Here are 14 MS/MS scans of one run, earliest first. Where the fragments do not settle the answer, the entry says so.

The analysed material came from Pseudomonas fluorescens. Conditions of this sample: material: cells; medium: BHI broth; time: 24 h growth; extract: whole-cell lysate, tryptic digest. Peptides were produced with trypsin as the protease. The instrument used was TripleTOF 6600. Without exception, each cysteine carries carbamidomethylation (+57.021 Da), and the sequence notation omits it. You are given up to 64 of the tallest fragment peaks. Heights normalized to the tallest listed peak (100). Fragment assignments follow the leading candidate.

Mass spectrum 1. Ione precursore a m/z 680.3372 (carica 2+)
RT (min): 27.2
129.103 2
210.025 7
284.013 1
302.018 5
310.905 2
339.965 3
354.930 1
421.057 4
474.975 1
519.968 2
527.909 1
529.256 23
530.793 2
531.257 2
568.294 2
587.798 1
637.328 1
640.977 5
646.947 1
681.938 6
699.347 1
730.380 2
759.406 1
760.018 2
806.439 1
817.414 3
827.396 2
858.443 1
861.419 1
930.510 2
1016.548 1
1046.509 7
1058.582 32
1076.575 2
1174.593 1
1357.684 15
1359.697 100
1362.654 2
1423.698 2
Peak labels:
| m/z | ion |
|---|---|
| 730.380 | y_7 |
| 858.443 | y_8 |
| 1046.509 | y_10 |
| 1174.593 | y_11 |
| 587.798 | y_11^2 |
Potential peptides:
#1 GQKGMQAAQVRGE: highly likely, 90%
Molecular formula: C54H94N20O19S | Bonds covered: 4 of 12 | Protein's organism: Pseudomonas fluorescens | Order not fixed by the main ion series: G1-Q2, G4-M5, A7-E13

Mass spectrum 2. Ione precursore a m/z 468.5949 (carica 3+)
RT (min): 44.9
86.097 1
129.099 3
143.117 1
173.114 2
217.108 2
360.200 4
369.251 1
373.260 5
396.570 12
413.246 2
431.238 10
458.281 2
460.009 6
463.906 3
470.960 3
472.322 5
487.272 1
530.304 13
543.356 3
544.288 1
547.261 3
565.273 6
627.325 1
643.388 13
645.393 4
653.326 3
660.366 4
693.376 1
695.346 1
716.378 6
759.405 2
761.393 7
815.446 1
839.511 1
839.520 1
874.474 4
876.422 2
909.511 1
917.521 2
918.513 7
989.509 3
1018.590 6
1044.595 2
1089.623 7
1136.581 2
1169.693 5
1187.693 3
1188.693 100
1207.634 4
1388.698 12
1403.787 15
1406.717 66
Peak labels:
| m/z | ion |
|---|---|
| 360.200 | y_3 |
| 431.238 | y_4 |
| 530.304 | y_5 |
| 643.388 | y_6 |
| 839.511 | y_8 |
| 565.273 | b_6 |
| 761.393 | b_8 |
| 874.474 | b_9 |
| 487.272 | b_10^2 |
| 1044.595 | b_11 |
| 547.261 | b_6-H2O |
| 86.097 | immonium L/I |
Potential peptides:
#1 HAPTGTPVLVAGQR: highly likely, 90%
Molecular formula: C61H102N20O18 | Bonds covered: 5 of 13 | Order not fixed by the main ion series: H1-T6, P7-V8, G12-R14

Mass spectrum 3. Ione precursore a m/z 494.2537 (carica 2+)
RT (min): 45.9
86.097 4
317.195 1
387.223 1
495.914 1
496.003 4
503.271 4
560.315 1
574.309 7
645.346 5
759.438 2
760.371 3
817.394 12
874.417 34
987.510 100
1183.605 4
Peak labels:
| m/z | ion |
|---|---|
| 317.195 | y_3 |
| 503.271 | y_4 |
| 574.309 | y_5 |
| 645.346 | y_6 |
| 760.371 | y_7 |
| 817.394 | y_8 |
| 874.417 | y_9 |
| 86.097 | immonium L/I |
Potential peptides:
#1 IGGDAAWAAR: almost certain, 99%
Molecular formula: C43H66N14O13 | Bonds covered: 7 of 9 | Protein's organism: Pseudomonas fluorescens | Order not fixed by the main ion series: A8-R10

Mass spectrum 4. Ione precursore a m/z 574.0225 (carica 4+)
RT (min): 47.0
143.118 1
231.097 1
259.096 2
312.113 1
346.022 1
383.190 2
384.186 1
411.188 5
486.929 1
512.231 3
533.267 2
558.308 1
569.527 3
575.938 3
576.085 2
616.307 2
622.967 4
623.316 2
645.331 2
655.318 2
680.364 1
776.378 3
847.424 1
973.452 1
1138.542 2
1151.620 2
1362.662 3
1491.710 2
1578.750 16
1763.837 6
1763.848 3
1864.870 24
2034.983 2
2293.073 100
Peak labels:
| m/z | ion |
|---|---|
| 1362.662 | y_11 |
| 1491.710 | y_12 |
| 1578.750 | y_13 |
| 1763.837 | y_15 |
| 1864.870 | y_16 |
| 655.318 | y_17^3 |
| 2034.983 | y_18 |
| 259.096 | b_2 |
| 411.188 | b_4-H2O |
| 512.231 | b_5-H2O |
| 231.097 | a_2 |
| 569.527 | prec-H2O^4 |
| 2293.073 | prec |
Potential peptides:
#1 EEAVTGQSEMLKAEENRSER: highly likely, 90%
Molecular formula: C91H153N29O38S | Bonds covered: 7 of 19 | Protein's organism: Pseudomonas fluorescens | Order not fixed by the main ion series: G6-Q7, M10-R20

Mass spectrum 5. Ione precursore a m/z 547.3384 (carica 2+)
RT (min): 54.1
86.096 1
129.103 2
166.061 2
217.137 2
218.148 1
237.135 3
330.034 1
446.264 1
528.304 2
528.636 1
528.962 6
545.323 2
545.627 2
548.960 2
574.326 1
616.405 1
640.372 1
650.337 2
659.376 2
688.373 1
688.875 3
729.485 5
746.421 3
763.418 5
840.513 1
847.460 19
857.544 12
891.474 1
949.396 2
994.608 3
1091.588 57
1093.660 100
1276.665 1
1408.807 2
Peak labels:
| m/z | ion |
|---|---|
| 218.148 | y_2 |
| 616.405 | y_6 |
| 729.485 | y_7 |
| 857.544 | y_8 |
| 994.608 | y_9 |
| 237.135 | b_2 |
| 129.103 | y_1-H2O |
| 840.513 | y_8-NH3 |
| 746.421 | b_7-NH3 |
| 86.096 | immonium L/I |
Potential peptides:
#1 VHQLTAILAK: highly likely, 90%
Molecular formula: C50H88N14O13 | Bonds covered: 5 of 9 | Protein's organism: Pseudomonas fluorescens | Order not fixed by the main ion series: T5-L8, A9-K10

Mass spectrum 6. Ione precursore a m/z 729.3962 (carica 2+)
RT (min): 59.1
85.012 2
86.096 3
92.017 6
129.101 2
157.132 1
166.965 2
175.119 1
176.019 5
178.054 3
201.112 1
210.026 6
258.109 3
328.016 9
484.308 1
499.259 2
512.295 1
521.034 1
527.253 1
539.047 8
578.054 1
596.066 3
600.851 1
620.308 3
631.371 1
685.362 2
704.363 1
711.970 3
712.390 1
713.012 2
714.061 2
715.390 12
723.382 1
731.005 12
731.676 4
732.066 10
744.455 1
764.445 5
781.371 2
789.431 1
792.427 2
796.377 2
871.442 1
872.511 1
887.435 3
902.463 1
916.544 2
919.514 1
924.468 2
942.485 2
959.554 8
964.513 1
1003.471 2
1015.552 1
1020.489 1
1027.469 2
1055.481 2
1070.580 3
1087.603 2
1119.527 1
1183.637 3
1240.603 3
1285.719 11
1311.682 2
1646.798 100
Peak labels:
| m/z | ion |
|---|---|
| 631.371 | y_5 |
| 744.455 | y_6 |
| 872.511 | y_7 |
| 959.554 | y_8 |
| 1087.603 | y_9 |
| 600.851 | y_10^2 |
| 258.109 | b_3 |
| 499.259 | b_5 |
| 1183.637 | b_11 |
| 1311.682 | b_12 |
| 129.101 | y_1-H2O |
| 1070.580 | y_9-NH3 |
| 685.362 | y_12-NH3^2 |
| 86.096 | immonium L/I |
Potential peptides:
#1 AADLQSQLDKLQK: highly likely, 90%
Molecular formula: C62H108N18O22 | Bonds covered: 8 of 12 | Order not fixed by the main ion series: A1-D3, D9-L11

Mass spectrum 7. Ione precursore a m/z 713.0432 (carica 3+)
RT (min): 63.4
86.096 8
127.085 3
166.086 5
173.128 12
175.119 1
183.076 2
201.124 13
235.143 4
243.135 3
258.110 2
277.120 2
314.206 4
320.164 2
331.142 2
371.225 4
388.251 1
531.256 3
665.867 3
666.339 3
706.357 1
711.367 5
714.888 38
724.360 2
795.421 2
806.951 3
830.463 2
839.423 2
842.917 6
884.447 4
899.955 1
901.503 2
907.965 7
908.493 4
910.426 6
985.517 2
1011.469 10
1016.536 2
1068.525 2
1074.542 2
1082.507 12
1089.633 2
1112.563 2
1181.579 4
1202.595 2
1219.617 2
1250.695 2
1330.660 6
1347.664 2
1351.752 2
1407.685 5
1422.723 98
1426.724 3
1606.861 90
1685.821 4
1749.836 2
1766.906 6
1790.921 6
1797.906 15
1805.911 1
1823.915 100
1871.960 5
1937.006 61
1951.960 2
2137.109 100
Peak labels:
| m/z | ion |
|---|---|
| 388.251 | y_3 |
| 1250.695 | y_11 |
| 1351.752 | y_12 |
| 1606.861 | y_15 |
| 1766.906 | y_16 |
| 1823.915 | y_17 |
| 1937.006 | y_18 |
| 201.124 | b_2 |
| 314.206 | b_3 |
| 371.225 | b_4 |
| 531.256 | b_5 |
| 1749.836 | b_17 |
| 795.421 | y_15-NH3^2 |
| 1805.911 | y_17-H2O |
| 1016.536 | y_19-H2O^2 |
| 173.128 | a_2 |
| 2137.109 | prec |
| 331.142 | internal-IGC |
| 86.096 | immonium L/I |
Potential peptides:
#1 SIIGCPSATGVADRINHQIK: highly likely, 90%
Molecular formula: C90H153N29O29S | Bonds covered: 7 of 19 | Order not fixed by the main ion series: S1-I2, P6-A8, G10-H17, Q18-K20
Apparently also in the isolation window: LEVATGESVTFDR (2+, m/z 712.36): y_1 175.119, b_2 243.135, y_6 724.360, y_8 910.426, y_9 1011.469, y_10 1082.507, y_11 1181.579

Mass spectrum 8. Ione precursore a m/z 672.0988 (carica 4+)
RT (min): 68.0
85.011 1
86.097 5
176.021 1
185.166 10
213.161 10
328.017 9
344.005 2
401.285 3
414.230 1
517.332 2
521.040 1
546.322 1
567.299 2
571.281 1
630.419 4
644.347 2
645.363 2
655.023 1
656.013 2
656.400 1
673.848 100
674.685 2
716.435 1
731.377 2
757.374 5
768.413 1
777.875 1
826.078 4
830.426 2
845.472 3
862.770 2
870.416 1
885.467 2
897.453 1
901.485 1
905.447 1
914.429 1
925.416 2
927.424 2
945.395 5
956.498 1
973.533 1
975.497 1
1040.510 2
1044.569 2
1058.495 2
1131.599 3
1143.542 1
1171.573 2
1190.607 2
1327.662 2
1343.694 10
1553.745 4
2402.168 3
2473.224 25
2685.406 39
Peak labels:
| m/z | ion |
|---|---|
| 546.322 | y_5 |
| 716.435 | y_7 |
| 845.472 | y_8 |
| 973.533 | y_9 |
| 1044.569 | y_10 |
| 1131.599 | y_11 |
| 2402.168 | y_23 |
| 2473.224 | y_24 |
| 862.770 | y_25^3 |
| 213.161 | b_2 |
| 414.230 | y_8-H2O^2 |
| 956.498 | y_9-NH3 |
| 185.166 | a_2 |
| 86.097 | immonium L/I |
Potential peptides:
#1 VLADTVQRAGDLDEASAQEAVKAAEK: highly likely, 90%
Molecular formula: C112H189N33O43 | Bonds covered: 9 of 25 | Protein's organism: Pseudomonas fluorescens | Order not fixed by the main ion series: D4-A15, A20-V21, K22-K26

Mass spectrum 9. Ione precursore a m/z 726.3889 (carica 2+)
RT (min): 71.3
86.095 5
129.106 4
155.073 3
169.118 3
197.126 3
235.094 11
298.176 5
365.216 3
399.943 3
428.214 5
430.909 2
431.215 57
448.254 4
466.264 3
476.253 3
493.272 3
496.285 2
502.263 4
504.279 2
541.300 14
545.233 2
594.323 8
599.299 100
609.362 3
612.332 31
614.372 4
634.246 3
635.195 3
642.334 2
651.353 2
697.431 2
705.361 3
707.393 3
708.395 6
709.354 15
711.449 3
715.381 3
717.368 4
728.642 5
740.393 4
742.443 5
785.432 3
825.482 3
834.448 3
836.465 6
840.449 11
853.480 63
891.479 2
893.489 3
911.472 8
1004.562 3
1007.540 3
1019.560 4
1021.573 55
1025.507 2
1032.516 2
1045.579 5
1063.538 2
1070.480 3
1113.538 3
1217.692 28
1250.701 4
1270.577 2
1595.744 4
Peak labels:
| m/z | ion |
|---|---|
| 235.094 | y_2 |
| 431.215 | y_4 |
| 599.299 | y_6 |
| 840.449 | y_8 |
| 428.214 | b_4 |
| 541.300 | b_5 |
| 612.332 | b_6 |
| 853.480 | b_8 |
| 1021.573 | b_10 |
| 1217.692 | b_12 |
| 709.354 | y_7-H2O |
| 1007.540 | y_10-NH3 |
| 594.323 | b_6-H2O |
| 708.395 | b_7-NH3 |
| 836.465 | b_8-NH3 |
| 825.482 | a_8 |
| 298.176 | internal-PVT |
| 365.216 | internal-PAPV |
| 466.264 | internal-PAPVT |
| 86.095 | immonium L/I |
Potential peptides:
#1 LADQLAIQPAPVTD: highly likely, 90%
Molecular formula: C64H106N16O22 | Bonds covered: 6 of 13 | Protein's organism: Pseudomonas fluorescens | Order not fixed by the main ion series: L1-Q4, I7-Q8, P9-A10, P11-V12, T13-D14

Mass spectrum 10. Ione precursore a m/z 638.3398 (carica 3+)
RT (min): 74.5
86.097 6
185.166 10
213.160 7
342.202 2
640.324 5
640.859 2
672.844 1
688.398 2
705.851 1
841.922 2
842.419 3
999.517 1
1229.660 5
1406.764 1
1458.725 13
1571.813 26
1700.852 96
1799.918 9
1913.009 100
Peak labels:
| m/z | ion |
|---|---|
| 688.398 | y_6 |
| 1229.660 | y_12 |
| 672.844 | y_13^2 |
| 1458.725 | y_14 |
| 1571.813 | y_15 |
| 1700.852 | y_16 |
| 1799.918 | y_17 |
| 213.160 | b_2 |
| 342.202 | b_3 |
| 999.517 | y_9-NH3 |
| 841.922 | y_16-H2O^2 |
| 842.419 | y_16-NH3^2 |
| 185.166 | a_2 |
| 1913.009 | prec |
| 86.097 | immonium L/I |
Potential peptides:
#1 IVELNDGGVGRDASELLR: about even, 45%
#2 IVEINDGGVGRDASELLR: about even, 45%
The I/L forms fit the peaks equally well.

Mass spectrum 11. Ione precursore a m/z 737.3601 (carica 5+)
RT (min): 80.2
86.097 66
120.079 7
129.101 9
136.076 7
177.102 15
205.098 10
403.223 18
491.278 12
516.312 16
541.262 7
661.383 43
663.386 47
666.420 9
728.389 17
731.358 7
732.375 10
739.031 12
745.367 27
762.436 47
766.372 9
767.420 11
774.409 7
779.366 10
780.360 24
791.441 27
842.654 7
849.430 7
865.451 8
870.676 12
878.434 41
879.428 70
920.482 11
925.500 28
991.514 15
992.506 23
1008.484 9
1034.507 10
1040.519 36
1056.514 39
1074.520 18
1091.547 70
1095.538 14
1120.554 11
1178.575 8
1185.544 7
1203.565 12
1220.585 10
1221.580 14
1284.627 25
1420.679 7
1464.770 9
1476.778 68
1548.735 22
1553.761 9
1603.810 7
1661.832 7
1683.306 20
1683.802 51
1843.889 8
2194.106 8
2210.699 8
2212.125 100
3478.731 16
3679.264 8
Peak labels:
| m/z | ion |
|---|---|
| 728.389 | y_8 |
| 865.451 | y_9 |
| 1095.538 | y_11 |
| 1553.761 | y_29^2 |
| 1683.306 | y_31^2 |
| 3478.731 | y_32 |
| 205.098 | b_2 |
| 129.101 | y_1-H2O |
| 731.358 | b_7-H2O |
| 177.102 | a_2 |
| 86.097 | immonium L/I |
| 120.079 | immonium F |
| 136.076 | immonium Y |
| 1683.802 | y_31^2 13C |
Potential peptides:
#1 GFICVTAHPVGCEANVKEQIDYVTEHGAIEGGPK: about even, 60%
#2 other: about even, 40%

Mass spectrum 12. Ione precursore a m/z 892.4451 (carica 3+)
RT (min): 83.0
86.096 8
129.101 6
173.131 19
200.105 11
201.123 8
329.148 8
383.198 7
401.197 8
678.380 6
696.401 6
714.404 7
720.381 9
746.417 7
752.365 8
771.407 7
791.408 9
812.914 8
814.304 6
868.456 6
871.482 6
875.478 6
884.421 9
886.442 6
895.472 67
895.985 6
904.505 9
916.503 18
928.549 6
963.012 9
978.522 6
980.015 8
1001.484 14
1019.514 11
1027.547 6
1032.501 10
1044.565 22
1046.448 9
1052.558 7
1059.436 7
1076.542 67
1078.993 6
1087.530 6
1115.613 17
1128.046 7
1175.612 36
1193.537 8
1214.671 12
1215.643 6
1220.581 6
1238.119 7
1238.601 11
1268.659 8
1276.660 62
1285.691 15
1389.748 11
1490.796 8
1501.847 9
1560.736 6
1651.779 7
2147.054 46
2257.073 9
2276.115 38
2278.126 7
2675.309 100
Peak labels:
| m/z | ion |
|---|---|
| 746.417 | y_7 |
| 916.503 | y_9 |
| 1044.565 | y_10 |
| 1115.613 | y_11 |
| 1214.671 | y_12 |
| 1285.691 | y_13 |
| 980.015 | y_19^2 |
| 2147.054 | y_21 |
| 2276.115 | y_22 |
| 1238.119 | y_24^2 |
| 201.123 | b_2 |
| 1560.736 | b_15 |
| 129.101 | y_1-H2O |
| 1027.547 | y_10-NH3 |
| 1268.659 | y_13-NH3 |
| 383.198 | b_4-NH3 |
| 1078.993 | b_21-NH3^2 |
| 173.131 | a_2 |
| 886.442 | prec-H2O^3 |
| 2675.309 | prec |
| 329.148 | internal-AQE |
| 86.096 | immonium L/I |
Potential peptides:
#1 SLAQEGMDDLDSKAVAQGIEDAVGKK: highly likely, 90%
Molecular formula: C111H187N31O43S | Bonds covered: 10 of 25 | Order not fixed by the main ion series: S1-L2, A3-Q4, G6-M7, D8-K13, G18-I19, E20-K26

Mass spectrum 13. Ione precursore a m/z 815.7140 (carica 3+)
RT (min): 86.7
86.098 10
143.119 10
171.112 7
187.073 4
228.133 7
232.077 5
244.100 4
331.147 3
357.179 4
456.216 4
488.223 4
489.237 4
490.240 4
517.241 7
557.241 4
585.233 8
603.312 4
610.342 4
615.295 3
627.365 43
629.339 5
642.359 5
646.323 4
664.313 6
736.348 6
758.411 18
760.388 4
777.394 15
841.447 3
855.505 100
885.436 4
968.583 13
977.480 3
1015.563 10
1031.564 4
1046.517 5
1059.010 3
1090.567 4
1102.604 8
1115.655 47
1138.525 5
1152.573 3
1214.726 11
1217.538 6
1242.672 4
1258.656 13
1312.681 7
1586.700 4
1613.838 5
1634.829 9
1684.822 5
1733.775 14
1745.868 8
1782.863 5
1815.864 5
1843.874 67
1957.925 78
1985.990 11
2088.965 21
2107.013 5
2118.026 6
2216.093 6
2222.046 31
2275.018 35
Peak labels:
| m/z | ion |
|---|---|
| 627.365 | y_5 |
| 1843.874 | y_15 |
| 1957.925 | y_16 |
| 2088.965 | y_17 |
| 2275.018 | y_19 |
| 171.112 | b_2 |
| 228.133 | b_3 |
| 357.179 | b_4 |
| 488.223 | b_5 |
| 610.342 | y_5-NH3 |
| 585.233 | b_6-NH3 |
| 143.119 | a_2 |
| 86.098 | immonium L/I |
Potential peptides:
#1 GLGEMNPDQLWETTMDPAQRR: highly likely, 90%
Molecular formula: C102H161N31O35S2 | Bonds covered: 6 of 20 | Protein's organism: Pseudomonas fluorescens | Order not fixed by the main ion series: G1-L2, P7-D16, P17-R21

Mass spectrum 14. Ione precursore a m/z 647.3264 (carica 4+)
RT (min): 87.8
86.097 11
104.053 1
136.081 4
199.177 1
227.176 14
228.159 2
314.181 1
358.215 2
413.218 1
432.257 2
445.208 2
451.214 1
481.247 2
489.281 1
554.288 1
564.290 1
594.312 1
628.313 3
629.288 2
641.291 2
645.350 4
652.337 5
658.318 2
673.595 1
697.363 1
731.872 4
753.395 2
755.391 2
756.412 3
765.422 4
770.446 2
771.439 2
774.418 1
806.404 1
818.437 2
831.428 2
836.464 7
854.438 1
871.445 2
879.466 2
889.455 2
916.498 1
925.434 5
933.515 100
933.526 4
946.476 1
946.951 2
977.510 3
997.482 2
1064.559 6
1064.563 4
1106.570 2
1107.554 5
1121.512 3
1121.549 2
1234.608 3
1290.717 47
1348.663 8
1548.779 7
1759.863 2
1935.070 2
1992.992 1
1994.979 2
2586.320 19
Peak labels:
| m/z | ion |
|---|---|
| 413.218 | y_3 |
| 628.313 | y_5 |
| 756.412 | y_6 |
| 871.445 | y_7 |
| 1121.549 | y_9 |
| 1234.608 | y_10 |
| 1348.663 | y_11 |
| 1548.779 | y_13 |
| 831.428 | y_14^2 |
| 946.476 | y_16^2 |
| 1992.992 | y_17 |
| 481.247 | b_4 |
| 925.434 | b_8 |
| 1759.863 | y_15-NH3 |
| 1107.554 | b_10-H2O |
| 86.097 | immonium L/I |
Potential peptides:
#1 IGYFLTDDLSLNLSYDKTNHTR: almost certain, 99%
Molecular formula: C115H176N30O38 | Bonds covered: 12 of 21 | Order not fixed by the main ion series: I1-F4, S10-L11, S14-Y15, T18-N19, H20-R22